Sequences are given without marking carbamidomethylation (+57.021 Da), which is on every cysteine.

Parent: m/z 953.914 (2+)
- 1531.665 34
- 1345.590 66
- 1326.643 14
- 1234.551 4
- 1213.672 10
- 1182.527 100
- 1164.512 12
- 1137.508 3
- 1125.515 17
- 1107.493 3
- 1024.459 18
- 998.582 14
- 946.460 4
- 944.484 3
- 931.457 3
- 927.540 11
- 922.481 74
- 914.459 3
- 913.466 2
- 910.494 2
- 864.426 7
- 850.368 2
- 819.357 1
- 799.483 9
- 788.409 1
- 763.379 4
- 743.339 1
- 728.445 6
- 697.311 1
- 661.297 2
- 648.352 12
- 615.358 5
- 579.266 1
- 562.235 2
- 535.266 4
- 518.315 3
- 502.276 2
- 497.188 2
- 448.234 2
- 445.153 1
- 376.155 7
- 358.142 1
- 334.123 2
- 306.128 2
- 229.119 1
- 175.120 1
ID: VEM(+15.99)WYGTCTDLSCIR
Chance of being right: 99%
Not ruled out: -
Modified residues: oxidation on M3
Intensity explained: 62%
Bonds covered: 12 of 14
Protein: 60S ribosomal protein L9, putative (BN1205_032480, B9PT01)
Residues: 56-70
Taxon: Toxoplasma gondii
Measured neutral mass: 1905.813 Da
Residues the ladder does not order: V1-E2, C13-I14
Ion assignments:
175.120  y(1)
229.119  b(2)
306.128  internal M(+15.99)W-CO
334.123  internal M(+15.99)W
358.142  b(3)-H2O
376.155  b(3)
448.234  y(3)
497.188  internal M(+15.99)WY
535.266  y(4)
562.235  b(4)
648.352  y(5)
661.297  b(5)-CH4SO
763.379  y(6)
864.426  y(7)
1024.459  y(8)
1107.493  y(9)-H2O
1125.515  y(9)
1164.512  y(10)-H2O
1182.527  y(10)
1345.590  y(11)
1531.665  y(12)
Likely also present: FGGGGDAGSKGPM(+15.99)VSAQESQAQAILQQAR (3+), giving y(4) 502.276, y(5) 615.358, y(6) 728.445, y(7) 799.483, y(8) 927.540, y(9) 998.582, y(11) 1213.672, b(14) 1234.551

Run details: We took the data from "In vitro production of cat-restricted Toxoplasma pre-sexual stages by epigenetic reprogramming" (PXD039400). Species listed for the study: Homo sapiens and Toxoplasma gondii RH. Infected human fibroblasts were lysed in cell lysis buffer. Proteins were stacked on a NuPAGE gel and digested in-gel with trypsin. NanoLC-MS/MS used a 200 cm µPAC column, a 360-min gradient and a Q Exactive HF. Sample details: strain: RH AP2XII-1 mAID / AP2XI-2 mAID; material: infected human foreskin fibroblast cells; genotype: AP2XII-1 and AP2XI-2 conditional double knockdown (auxin-inducible degron); treatment: indole-3-acetic acid (AP2 depletion); time: 48 h; medium: DMEM with 10% fetal bovine serum. Digestion enzyme: trypsin. The spectra were recorded on Q Exactive HF.